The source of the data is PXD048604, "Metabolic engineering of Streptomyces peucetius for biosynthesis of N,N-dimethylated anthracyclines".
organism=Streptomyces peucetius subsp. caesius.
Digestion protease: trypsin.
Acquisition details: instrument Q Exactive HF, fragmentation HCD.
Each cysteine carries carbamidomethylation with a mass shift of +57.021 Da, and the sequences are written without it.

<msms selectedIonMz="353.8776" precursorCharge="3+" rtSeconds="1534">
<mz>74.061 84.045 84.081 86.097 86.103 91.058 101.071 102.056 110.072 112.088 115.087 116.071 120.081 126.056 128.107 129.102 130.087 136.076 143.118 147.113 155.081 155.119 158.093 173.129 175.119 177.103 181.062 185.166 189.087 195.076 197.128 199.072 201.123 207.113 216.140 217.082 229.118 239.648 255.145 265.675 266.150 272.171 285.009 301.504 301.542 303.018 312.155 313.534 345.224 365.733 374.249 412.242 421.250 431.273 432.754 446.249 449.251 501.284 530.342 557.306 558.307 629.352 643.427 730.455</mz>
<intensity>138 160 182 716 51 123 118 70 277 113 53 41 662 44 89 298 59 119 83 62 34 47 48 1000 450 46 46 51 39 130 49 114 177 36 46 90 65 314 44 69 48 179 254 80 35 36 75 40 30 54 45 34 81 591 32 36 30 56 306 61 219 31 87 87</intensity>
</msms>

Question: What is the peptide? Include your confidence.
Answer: TVESLVGAKR (0.99)

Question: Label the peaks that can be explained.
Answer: y1 at 175.119, y3 at 374.249, y4 at 431.273, y4²⁺ at 216.140, y5 at 530.342, y5²⁺ at 265.675, y6 at 643.427, y7 at 730.455, y7²⁺ at 365.733, b2 at 201.123, b6 at 629.352, y1-NH3 at 158.093, y8-H2O²⁺ at 421.250, b3-H2O at 312.155, a1 at 74.061, a2 at 173.129, internal ES-CO at 189.087, internal ES-H2O at 199.072, internal ES at 217.082, internal VE at 229.118, E-H2O immonium at 84.045, K-NH3 immonium at 84.081, L/I immonium at 86.097, E immonium at 102.056, R-NH3 immonium at 112.088

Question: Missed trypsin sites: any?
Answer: 1, after K9.

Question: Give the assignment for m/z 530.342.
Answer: For m/z 530.342, the assignment is y5: the last 5 residues (VGAKR), charge 1+.

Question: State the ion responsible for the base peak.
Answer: The annotation at m/z 173.129 is a2, which stands for the first 2 residues (TV), charge 1+, minus CO.

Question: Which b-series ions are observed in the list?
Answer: b2 and b6.